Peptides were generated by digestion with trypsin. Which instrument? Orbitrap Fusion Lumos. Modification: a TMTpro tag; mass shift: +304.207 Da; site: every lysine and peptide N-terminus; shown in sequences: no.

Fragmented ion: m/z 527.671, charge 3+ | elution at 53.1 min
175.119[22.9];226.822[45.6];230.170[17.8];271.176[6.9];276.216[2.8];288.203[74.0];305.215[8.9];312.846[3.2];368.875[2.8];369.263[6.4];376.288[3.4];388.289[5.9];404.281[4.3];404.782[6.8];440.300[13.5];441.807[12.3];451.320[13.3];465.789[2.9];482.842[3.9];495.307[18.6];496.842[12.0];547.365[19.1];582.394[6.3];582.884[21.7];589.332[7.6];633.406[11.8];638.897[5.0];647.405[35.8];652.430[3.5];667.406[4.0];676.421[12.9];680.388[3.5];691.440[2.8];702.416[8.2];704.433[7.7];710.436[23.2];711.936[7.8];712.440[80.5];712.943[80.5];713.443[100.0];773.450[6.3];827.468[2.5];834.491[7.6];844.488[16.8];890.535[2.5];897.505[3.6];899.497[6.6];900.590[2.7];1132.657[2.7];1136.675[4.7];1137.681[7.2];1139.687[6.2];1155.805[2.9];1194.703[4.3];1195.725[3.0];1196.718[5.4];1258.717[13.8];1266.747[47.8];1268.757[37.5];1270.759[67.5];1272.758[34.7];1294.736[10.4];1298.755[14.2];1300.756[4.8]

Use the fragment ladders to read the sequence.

The precursor, m/z 527.671 with charge state 3+, has neutral mass 1579.991 Da.

Here is the y series, read from the C-terminus and starting from water plus a proton (19.018):
y1 175.119: +156.101 = R
y2 288.203: +113.084 = L/I
y ion 589.332: +301.129 = residues not identified by this step
y ion 702.416: +113.084 = L/I
y ion 773.450: +71.034 = A
y ion 844.488: +71.038 = A
Difference between MH+ and the last y ion: 736.51 = K(+304.21) with the terminal +304.21

Together the steps give KAAL<301.129>LR, with each open stretch written as its mass. Mass does not tell L from I, so L stands for either.

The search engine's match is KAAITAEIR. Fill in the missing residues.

Gap 301.129 -> TAE (301.127)
Whole peptide: calculated 1579.991 Da, measured 1579.991.

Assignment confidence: 99%
Ions assigned:
175.12  y1+
288.20  y2+
589.33  y5+
702.42  y6+
773.45  y7+
844.49  y8+
369.26  b1++
404.78  b2++
440.30  b3++
496.84  b4++
547.37  b5++
582.88  b6++
647.41  b7++
271.18  y2-NH3+
827.47  y8-NH3+
638.90  b7-NH3++
305.22  tag ion